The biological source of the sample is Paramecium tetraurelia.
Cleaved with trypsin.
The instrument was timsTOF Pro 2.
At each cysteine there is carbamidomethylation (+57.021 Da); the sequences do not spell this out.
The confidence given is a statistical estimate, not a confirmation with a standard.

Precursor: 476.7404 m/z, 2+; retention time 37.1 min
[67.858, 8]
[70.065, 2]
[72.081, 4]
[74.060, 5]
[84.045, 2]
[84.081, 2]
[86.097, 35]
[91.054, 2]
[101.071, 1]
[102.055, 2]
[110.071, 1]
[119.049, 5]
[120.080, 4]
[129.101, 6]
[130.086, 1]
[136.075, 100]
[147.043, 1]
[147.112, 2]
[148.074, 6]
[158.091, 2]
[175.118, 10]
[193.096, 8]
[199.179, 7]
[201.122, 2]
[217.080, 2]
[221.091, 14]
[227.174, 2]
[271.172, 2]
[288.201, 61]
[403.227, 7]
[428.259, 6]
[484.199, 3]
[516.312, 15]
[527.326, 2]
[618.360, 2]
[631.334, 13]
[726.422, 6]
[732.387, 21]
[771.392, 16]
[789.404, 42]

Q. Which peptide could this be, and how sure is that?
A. YGTDLDIR
Match confidence: 99%

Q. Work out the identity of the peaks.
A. 74.060 -> immonium T, 86.097 -> immonium L/I, 136.075 -> immonium Y, 158.091 -> y1-NH3, 175.118 -> y1, 193.096 -> a2, 217.080 -> TD internal, 221.091 -> b2, 271.172 -> y2-NH3, 288.201 -> y2, 403.227 -> y3, 516.312 -> y4, 631.334 -> y5, 732.387 -> y6, 771.392 -> y7-H2O, 789.404 -> y7